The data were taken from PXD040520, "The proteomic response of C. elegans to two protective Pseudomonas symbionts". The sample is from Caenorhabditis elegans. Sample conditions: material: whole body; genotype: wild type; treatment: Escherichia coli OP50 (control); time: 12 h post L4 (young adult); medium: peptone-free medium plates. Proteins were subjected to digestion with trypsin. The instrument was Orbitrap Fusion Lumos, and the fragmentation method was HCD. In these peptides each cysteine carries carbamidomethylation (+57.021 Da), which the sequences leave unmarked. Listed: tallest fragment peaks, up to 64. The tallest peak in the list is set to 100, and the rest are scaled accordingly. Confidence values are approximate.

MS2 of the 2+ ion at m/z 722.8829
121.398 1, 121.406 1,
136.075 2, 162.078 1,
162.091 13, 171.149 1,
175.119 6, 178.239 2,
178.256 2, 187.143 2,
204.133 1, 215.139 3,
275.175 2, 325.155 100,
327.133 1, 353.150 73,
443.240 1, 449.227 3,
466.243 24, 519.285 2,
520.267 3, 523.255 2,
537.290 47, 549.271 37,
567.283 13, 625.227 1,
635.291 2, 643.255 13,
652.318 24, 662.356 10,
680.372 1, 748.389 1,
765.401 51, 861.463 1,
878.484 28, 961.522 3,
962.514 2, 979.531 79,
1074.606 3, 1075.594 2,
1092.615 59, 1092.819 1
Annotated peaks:
  175.12 y(1)
  537.29 y(5)
  652.32 y(6)
  765.40 y(7)
  878.48 y(8)
  1092.62 y(10)
  353.15 b(2)
  567.28 b(4)
  680.37 b(5)
  449.23 y(4)-NH3
  520.27 y(5)-NH3
  635.29 y(6)-NH3
  861.46 y(8)-NH3
  962.51 y(9)-NH3
  1074.61 y(10)-H2O
  1075.59 y(10)-NH3
  549.27 b(4)-H2O
  662.36 b(5)-H2O
  162.09 a(1)
  325.16 a(2)
  187.14 internal-IT-CO
  215.14 internal-IT
  136.08 immonium Y
Candidates:
  [Delta:H(2)C(2)]-YYITIIDAPGHR	probable
Calculated mass: 1443.7510 Da
Share of listed intensity explained: 78%
Bonds covered: 6 of 11
Protein match: Elongation factor 1-alpha (eef-1A.1, P53013)
Residues: 85-96
Taxon: Caenorhabditis elegans
Observed mass: 1443.751 Da